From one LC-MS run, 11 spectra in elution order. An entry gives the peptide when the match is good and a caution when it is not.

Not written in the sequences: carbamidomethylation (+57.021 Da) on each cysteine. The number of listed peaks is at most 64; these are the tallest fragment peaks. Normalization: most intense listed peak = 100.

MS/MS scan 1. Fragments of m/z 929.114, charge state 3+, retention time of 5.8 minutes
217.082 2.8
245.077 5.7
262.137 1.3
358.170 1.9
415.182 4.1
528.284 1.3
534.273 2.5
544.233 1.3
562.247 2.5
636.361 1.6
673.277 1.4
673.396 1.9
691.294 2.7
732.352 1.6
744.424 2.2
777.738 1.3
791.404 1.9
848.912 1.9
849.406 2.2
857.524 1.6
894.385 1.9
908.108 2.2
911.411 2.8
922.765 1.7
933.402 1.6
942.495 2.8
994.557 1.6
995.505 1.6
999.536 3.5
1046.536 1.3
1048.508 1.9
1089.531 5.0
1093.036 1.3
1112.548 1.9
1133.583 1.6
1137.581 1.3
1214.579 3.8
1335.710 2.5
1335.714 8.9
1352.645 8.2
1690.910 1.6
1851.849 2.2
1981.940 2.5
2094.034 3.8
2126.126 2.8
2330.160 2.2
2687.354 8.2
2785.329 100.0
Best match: DELGFEIERPPS[Phospho]PPM[Oxidation]HLAAGLGIDK (firm, 99%)
Mods: phosphorylation on S12 and oxidation on M15
Theoretical neutral mass: 2784.3194 Da
Backbone bonds with an ion: 14 of 24
Stretches of unproven order: D1-E2, P10-S12, P13-M15, A19-I23, D24-K25
Fragment annotation: 2785.329 = p, 1352.645 = b12-H3PO4, 245.077 = b2, 1089.531 = b9, 415.182 = b4, 1214.579 = y22 2+, 942.495 = y18-H3PO4 2+, 217.082 = a2, 2126.126 = y20-H3PO4, 691.294 = b6, 1335.710 = y13, 1981.940 = y18, 562.247 = b5, 744.424 = y8, 2330.160 = y22-H3PO4, 1112.548 = y20 2+, 673.396 = y7, 848.912 = y16 2+, 857.524 = y9, 933.402 = b8, 994.557 = y10, 673.277 = b6-H2O, 262.137 = y2, 544.233 = b5-H2O

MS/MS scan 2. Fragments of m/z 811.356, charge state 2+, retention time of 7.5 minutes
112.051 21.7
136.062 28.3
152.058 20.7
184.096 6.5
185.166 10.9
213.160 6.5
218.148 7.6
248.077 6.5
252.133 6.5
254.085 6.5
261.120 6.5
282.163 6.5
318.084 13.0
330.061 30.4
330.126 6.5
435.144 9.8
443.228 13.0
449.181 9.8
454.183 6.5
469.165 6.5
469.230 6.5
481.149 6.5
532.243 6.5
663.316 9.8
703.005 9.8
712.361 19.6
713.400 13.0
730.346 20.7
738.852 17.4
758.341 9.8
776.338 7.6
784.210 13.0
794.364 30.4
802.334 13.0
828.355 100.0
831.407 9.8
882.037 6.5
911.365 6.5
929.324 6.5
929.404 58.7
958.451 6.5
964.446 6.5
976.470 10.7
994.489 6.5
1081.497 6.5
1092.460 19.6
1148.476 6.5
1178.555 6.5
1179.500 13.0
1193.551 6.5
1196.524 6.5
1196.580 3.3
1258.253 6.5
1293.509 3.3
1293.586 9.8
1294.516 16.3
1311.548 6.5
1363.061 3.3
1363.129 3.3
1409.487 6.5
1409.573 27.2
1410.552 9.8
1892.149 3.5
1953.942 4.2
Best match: LVDDSYTPTASSS[Phospho]AK (tentative, 40%) / LVDDSYTPTAS[Phospho]SSAK (speculative, 25%) / LVDDSYTPTASS[Phospho]SAK (speculative, 25%) / LVDDSYTPT[Phospho]ASSSAK (speculative, 10%)
These differ only in where the modification sits.
Fragment annotation (first sequence): 828.355 = y8, 929.404 = y9, 794.364 = b7, 1409.573 = y13, 1092.460 = y10, 1294.516 = y12, 802.334 = p-H2O 2+, 1179.500 = y11, 185.166 = a2, 831.407 = y9-H3PO4, 218.148 = y2, 776.338 = b7-H2O, 213.160 = b2, 994.489 = y10-H3PO4, 1081.497 = y11-H3PO4, 1196.524 = y12-H3PO4, 1311.548 = y13-H3PO4

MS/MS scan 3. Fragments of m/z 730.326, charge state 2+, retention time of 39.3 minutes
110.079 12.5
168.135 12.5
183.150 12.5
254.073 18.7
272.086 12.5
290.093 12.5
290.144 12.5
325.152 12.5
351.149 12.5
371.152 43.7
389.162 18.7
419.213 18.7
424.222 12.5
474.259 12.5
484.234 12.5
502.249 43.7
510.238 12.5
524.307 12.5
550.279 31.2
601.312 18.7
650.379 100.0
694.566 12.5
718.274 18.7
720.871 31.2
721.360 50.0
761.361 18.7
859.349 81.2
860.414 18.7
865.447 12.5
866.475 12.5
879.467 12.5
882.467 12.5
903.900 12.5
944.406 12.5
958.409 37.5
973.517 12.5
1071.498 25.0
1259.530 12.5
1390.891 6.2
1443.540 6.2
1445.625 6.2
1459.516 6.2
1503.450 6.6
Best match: DSSVLVSVSS[Phospho]PM[Oxidation]R (fair, 70%) / DSSVLVSVS[Phospho]SPM[Oxidation]R (speculative, 20%)
These differ only in where the modification sits.
Fragment annotation (first sequence): 859.349 = y7, 371.152 = b4-H2O, 502.249 = b5, 958.409 = y8, 1071.498 = y9, 389.162 = b4, 419.213 = y3, 601.312 = b6, 761.361 = y7-H3PO4, 860.414 = y8-H3PO4, 272.086 = b3-H2O, 290.093 = b3, 474.259 = a5, 484.234 = b5-H2O, 973.517 = y9-H3PO4

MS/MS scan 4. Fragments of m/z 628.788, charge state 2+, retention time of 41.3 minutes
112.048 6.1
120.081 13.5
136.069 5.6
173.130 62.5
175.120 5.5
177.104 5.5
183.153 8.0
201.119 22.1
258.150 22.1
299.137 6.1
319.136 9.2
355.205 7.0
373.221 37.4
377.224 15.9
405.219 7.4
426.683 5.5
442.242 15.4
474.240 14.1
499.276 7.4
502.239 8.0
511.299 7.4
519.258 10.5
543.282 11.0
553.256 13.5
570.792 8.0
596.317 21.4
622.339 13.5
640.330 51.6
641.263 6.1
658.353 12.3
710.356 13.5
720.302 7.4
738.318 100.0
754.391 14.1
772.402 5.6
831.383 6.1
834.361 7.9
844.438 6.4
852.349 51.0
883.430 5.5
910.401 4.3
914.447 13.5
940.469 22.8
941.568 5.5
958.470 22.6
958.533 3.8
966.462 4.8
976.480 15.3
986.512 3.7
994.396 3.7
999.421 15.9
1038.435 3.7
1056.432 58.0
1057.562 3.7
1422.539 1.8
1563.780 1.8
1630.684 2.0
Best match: SIGFNPTS[Phospho]PTR (firm, 98%)
Mods: phosphorylation on S8
Theoretical neutral mass: 1255.5598 Da
Backbone bonds with an ion: 7 of 10
Stretches of unproven order: S1-I2, T7-S8, P9-T10
Fragment annotation: 738.318 = y6, 173.130 = a2, 1056.432 = y9, 640.330 = y6-H3PO4, 852.349 = y7, 373.221 = y3, 958.470 = y9-H3PO4, 999.421 = y8, 442.242 = y4-H3PO4, 754.391 = y7-H3PO4, 120.081 = immonium F, 543.282 = y5-H3PO4, 519.258 = b5, 502.239 = b5-NH3, 834.361 = y7-H2O, 720.302 = y6-H2O, 405.219 = b4, 355.205 = y3-H2O, 641.263 = y5, 175.120 = y1, 426.683 = y7 2+, 883.430 = b9-H3PO4, 1038.435 = y9-H2O

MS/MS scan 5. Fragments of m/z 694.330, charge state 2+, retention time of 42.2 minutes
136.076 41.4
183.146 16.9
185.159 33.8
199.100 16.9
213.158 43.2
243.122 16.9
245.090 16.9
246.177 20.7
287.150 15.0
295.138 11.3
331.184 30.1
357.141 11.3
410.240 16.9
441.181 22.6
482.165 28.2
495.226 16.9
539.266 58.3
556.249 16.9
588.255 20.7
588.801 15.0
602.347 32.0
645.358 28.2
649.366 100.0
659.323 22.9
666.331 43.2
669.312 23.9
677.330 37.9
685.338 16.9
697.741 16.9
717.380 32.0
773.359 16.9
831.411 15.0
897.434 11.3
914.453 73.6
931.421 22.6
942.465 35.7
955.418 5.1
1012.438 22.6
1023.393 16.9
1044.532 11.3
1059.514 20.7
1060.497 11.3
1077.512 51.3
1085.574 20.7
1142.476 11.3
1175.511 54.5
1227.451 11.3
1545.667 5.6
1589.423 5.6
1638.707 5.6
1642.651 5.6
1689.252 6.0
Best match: LVYT[Phospho]NDGGEIVK (firm, 99%)
Mods: phosphorylation on T4
Theoretical neutral mass: 1386.6432 Da
Backbone bonds with an ion: 6 of 11
Stretches of unproven order: L1-V2, G7-I10, V11-K12
Fragment annotation: 914.453 = y9-H3PO4, 539.266 = y10-H3PO4 2+, 1175.511 = y10, 1077.512 = y10-H3PO4, 213.158 = b2, 136.076 = immonium Y, 602.347 = y6, 717.380 = y7, 931.421 = b9-H3PO4, 1012.438 = y9, 246.177 = y2, 588.255 = y10 2+, 588.801 = y11-H3PO4 2+, 831.411 = y8, 1142.476 = b10

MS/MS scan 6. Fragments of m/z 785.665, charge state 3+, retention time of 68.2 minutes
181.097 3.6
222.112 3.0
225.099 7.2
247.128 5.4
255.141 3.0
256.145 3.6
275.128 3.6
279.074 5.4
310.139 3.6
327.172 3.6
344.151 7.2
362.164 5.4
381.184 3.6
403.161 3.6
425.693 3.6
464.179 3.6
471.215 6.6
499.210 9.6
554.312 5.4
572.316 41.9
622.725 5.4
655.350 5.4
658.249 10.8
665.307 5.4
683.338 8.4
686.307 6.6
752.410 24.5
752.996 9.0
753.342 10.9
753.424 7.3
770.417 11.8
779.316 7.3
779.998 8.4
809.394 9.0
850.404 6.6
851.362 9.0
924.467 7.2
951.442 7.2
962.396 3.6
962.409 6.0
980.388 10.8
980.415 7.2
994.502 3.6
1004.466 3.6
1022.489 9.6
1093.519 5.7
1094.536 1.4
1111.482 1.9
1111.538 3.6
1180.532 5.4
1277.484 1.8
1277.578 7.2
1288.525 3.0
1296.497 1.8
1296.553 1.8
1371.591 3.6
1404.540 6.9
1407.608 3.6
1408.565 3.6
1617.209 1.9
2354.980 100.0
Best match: HSHHHSSST[Phospho]PSAATPT[Phospho]PTAGAR (speculative, 30%) / HSHHHS[Phospho]SSTPSAATPT[Phospho]PTAGAR (speculative, 20%) / HSHHHSSS[Phospho]TPSAATPT[Phospho]PTAGAR (speculative, 15%) / HSHHHSS[Phospho]STPSAATPT[Phospho]PTAGAR (speculative, 15%)
These differ only in where the modification sits.
Fragment annotation (first sequence): 2354.980 = p, 572.316 = y6, 752.410 = y8-H3PO4, 753.342 = y7, 658.249 = b12-H2O 2+, 499.210 = b4, 851.362 = y17-H2O 2+, 752.996 = p-H3PO4 3+, 779.998 = p-NH3 3+, 225.099 = b2, 344.151 = b3-H2O, 951.442 = y9, 980.415 = b9-H3PO4, 1277.578 = y13, 1404.540 = b13, 1093.519 = y11, 655.350 = y7-H3PO4, 247.128 = internal-HH-CO, 279.074 = internal-T[Phospho]P, 554.312 = y6-H2O, 622.725 = b11-H2O 2+, 1180.532 = y12, 275.128 = internal-HH, 425.693 = y8 2+, 1004.466 = y10-H2O, 1407.608 = b14-H3PO4

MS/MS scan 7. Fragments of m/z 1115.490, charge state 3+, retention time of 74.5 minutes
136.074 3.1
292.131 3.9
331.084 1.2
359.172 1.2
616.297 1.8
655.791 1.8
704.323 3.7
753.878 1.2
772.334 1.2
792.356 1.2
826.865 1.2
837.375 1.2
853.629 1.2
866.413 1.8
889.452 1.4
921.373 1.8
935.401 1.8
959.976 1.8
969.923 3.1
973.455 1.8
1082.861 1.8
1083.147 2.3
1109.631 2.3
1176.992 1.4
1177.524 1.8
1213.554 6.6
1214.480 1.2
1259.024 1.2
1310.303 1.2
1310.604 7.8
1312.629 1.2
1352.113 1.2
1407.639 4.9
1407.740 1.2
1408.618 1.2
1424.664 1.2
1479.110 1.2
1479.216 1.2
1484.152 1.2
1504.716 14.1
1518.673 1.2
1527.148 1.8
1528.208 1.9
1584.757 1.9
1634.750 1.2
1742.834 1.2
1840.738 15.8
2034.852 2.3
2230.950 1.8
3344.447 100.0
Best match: YQSTY[Phospho]EGYGSPIREEPPPPYSYSEPQSR (speculative, 35%) / YQSTYEGY[Phospho]GSPIREEPPPPYSYSEPQSR (speculative, 20%) / YQSTYEGYGS[Phospho]PIREEPPPPYSYSEPQSR (speculative, 20%) / YQS[Phospho]TYEGYGSPIREEPPPPYSYSEPQSR (speculative, 10%)
These differ only in where the modification sits.
Fragment annotation (first sequence): 3344.447 = p, 1840.738 = b15, 1504.716 = y13, 1310.604 = y11, 1213.554 = y10, 1407.639 = y12, 292.131 = b2, 704.323 = y12 2+, 136.074 = immonium Y, 2034.852 = b17, 616.297 = y5, 866.413 = y7, 1527.148 = y26 2+, 1518.673 = y26-NH3 2+

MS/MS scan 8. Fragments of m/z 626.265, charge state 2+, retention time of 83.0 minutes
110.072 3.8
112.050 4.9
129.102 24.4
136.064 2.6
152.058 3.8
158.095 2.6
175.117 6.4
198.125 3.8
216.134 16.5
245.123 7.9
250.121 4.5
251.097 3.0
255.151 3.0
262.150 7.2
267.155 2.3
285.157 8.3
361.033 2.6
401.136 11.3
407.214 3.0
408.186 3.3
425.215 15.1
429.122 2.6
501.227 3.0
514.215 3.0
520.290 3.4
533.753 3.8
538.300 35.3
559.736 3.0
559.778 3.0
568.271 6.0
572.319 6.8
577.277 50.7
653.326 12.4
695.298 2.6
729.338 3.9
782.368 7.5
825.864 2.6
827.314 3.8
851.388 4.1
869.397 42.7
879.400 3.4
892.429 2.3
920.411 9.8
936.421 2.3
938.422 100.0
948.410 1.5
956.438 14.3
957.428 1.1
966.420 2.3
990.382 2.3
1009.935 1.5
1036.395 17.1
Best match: SKS[Phospho]SEDIYSR (good, 95%)
Mods: phosphorylation on S3
Theoretical neutral mass: 1250.5180 Da
Backbone bonds with an ion: 8 of 9
Stretches of unproven order: S1-K2
Fragment annotation: 938.422 = y8-H3PO4, 577.277 = p-H3PO4 2+, 869.397 = y7, 538.300 = y4, 1036.395 = y8, 216.134 = b2, 425.215 = y3, 653.326 = y5, 285.157 = b3-H3PO4, 245.123 = y2-NH3, 782.368 = y6, 262.150 = y2, 175.117 = y1, 851.388 = y7-H2O, 729.338 = b7-H3PO4, 198.125 = b2-H2O, 533.753 = y9-H3PO4 2+, 827.314 = b7, 520.290 = y4-H2O, 408.186 = y3-NH3, 501.227 = b5-H3PO4, 158.095 = y1-NH3, 990.382 = b8

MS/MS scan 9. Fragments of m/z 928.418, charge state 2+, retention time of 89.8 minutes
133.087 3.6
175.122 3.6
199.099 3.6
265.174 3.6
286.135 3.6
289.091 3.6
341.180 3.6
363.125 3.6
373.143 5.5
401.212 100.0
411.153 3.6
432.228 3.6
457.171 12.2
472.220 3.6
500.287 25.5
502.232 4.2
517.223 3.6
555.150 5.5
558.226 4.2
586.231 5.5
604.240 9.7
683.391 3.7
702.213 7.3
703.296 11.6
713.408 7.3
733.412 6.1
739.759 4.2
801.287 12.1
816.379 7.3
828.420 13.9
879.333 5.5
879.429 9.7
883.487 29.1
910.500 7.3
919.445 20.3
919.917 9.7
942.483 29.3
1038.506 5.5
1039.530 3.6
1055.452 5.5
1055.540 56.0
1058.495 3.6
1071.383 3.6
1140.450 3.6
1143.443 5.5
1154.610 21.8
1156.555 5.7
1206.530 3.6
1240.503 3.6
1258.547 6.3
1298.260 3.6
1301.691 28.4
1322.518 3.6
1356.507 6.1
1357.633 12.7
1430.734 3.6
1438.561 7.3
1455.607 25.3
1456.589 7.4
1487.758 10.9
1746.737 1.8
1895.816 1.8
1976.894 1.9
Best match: S[Phospho]NSGEFVLNDNVVPER (fair, 80%) / SNS[Phospho]GEFVLNDNVVPER (speculative, 15%)
These differ only in where the modification sits.
Fragment annotation (first sequence): 401.212 = y3, 1055.540 = y9, 1301.691 = y11, 500.287 = y4, 1455.607 = b13, 1154.610 = y10, 828.420 = y7, 1357.633 = b13-H3PO4, 457.171 = b5-H3PO4, 801.287 = b7, 703.296 = b7-H3PO4, 1487.758 = y13, 604.240 = b6-H3PO4, 879.429 = p-H3PO4 2+, 919.917 = p-NH3 2+, 702.213 = b6, 816.379 = b8-H3PO4, 1438.561 = b13-NH3, 1258.547 = b12-H3PO4, 555.150 = b5, 1038.506 = y9-NH3, 1143.443 = b10, 175.122 = y1, 1430.734 = y12

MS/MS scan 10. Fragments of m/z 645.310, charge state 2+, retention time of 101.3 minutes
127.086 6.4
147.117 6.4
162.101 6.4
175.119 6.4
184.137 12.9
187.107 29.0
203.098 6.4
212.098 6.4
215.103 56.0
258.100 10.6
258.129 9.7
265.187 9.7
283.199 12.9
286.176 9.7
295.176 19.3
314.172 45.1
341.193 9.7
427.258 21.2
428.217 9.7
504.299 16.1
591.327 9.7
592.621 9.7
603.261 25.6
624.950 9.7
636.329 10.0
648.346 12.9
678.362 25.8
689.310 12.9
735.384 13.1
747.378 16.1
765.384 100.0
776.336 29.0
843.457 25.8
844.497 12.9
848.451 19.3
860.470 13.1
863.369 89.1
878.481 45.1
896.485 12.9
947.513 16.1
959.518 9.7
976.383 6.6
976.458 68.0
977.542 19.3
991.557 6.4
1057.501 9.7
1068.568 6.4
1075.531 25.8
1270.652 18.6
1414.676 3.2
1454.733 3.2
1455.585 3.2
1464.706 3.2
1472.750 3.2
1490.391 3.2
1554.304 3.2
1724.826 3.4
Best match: DVVLSSSS[Phospho]FLR (good, 90%) / DVVLSSS[Phospho]SFLR (speculative, 10%)
These differ only in where the modification sits.
Mods: phosphorylation on S8
Theoretical neutral mass: 1288.6064 Da
Backbone bonds with an ion: 6 of 10
Stretches of unproven order: D1-V2, S7-L10
Fragment annotation (first sequence): 765.384 = y7-H3PO4, 863.369 = y7, 976.458 = y8, 215.103 = b2, 878.481 = y8-H3PO4, 314.172 = b3, 187.107 = a2, 776.336 = y6, 678.362 = y6-H3PO4, 1075.531 = y9, 427.258 = b4, 977.542 = y9-H3PO4, 504.299 = y4-H3PO4, 689.310 = y5, 286.176 = a3, 591.327 = y5-H3PO4, 1057.501 = y9-H2O, 175.119 = y1

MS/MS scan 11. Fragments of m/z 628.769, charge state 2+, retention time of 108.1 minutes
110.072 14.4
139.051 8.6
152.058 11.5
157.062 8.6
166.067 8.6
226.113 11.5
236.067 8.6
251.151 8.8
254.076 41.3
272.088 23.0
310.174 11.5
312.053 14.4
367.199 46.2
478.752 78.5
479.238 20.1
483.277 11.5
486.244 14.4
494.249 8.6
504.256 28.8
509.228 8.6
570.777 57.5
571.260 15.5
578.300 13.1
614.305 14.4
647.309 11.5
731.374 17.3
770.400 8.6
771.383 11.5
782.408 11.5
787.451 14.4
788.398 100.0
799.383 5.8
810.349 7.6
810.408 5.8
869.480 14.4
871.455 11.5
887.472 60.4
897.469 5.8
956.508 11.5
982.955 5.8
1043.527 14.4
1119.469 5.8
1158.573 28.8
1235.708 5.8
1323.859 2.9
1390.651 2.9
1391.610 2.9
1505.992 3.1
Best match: DSS[Phospho]VGNLHGYK (good, 85%) / DS[Phospho]SVGNLHGYK (speculative, 10%)
These differ only in where the modification sits.
Mods: phosphorylation on S3
Theoretical neutral mass: 1255.5234 Da
Backbone bonds with an ion: 7 of 10
Stretches of unproven order: S2-S3, N6-L7, Y10-K11
Fragment annotation (first sequence): 788.398 = y7, 478.752 = y9-H3PO4 2+, 887.472 = y8, 367.199 = y3, 504.256 = y4, 272.088 = b3-H3PO4, 731.374 = y6, 571.260 = y10 2+, 110.072 = immonium H, 486.244 = y4-H2O, 1043.527 = y10-H3PO4, 310.174 = y2, 771.383 = y7-NH3, 956.508 = y9-H3PO4, 251.151 = internal-LH

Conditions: Sample species: Arabidopsis thaliana. Phosphopeptide-enriched protein digests from Arabidopsis plants analysed by LC-MS/MS on a TripleTOF 5600. For digestion, trypsin was used. Acquisition instrument: TripleTOF 5600.